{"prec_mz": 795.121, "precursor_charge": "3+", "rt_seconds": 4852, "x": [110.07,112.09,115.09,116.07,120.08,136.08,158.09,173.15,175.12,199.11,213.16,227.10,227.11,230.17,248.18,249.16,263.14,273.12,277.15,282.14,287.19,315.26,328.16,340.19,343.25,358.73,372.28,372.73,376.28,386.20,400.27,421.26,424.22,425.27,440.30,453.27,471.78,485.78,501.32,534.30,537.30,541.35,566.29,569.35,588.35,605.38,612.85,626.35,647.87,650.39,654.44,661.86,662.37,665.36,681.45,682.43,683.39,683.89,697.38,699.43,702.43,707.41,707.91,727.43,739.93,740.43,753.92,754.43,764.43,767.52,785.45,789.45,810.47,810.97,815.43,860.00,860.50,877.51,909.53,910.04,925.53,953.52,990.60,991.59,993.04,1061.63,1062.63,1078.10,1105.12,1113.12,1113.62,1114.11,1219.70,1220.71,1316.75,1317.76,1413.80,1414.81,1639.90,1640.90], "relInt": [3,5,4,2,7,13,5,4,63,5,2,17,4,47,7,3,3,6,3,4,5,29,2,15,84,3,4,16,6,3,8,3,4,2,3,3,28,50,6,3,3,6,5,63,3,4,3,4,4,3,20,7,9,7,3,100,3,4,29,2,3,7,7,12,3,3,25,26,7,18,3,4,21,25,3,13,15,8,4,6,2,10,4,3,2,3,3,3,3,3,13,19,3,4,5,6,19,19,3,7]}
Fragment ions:
175.12 y1
566.29 y4
665.36 y5
764.43 y6
877.51 y7
990.60 y8
1061.63 y9
1219.70 y11
1316.75 y12
1413.80 y13
707.41 y13^2
1639.90 y15
287.19 b1
400.27 b2
501.32 b3
588.35 b4
372.73 b5^2
421.26 b6^2
485.78 b7^2
534.30 b8^2
626.35 b10^2
661.86 b11^2
697.38 b12^2
753.92 b13^2
810.47 b14^2
860.00 b15^2
909.53 b16^2
1105.12 b19^2
158.09 y1-17
273.12 y2-17
386.20 y3-17
727.43 b5-17
953.52 b7-17
372.28 a2
789.45 p-17^3
282.14 int. PPS
424.22 int. PPSAA
537.30 int. PPSAAI
112.09 immonium R-17
136.08 immonium Y
230.17 whole tag
662.37 b11^2 isotope
707.91 y13^2 isotope
754.43 b13^2 isotope
810.97 b14^2 isotope
860.50 b15^2 isotope
910.04 b16^2 isotope
1062.63 y9 isotope
1220.71 y11 isotope
1317.76 y12 isotope
1414.81 y13 isotope
Call: (tmt)-GITSRPEPPSAAILVVYLDR (99%)
Matched intensity: 52%; Organism: Mus musculus; Neutral mass: 2382.341 Da

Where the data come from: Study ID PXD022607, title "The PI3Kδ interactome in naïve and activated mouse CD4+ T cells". Species of origin: Mus musculus. Sample conditions: material: CD4+ T cell blasts; extract: streptavidin affinity purification; mixed: p110δ-AviTag vs control pull-down, unstimulated vs TCR-stimulated. The proteins underwent trypsin digestion. The measurements used Q Exactive Plus as the mass spectrometer and HCD for fragmentation.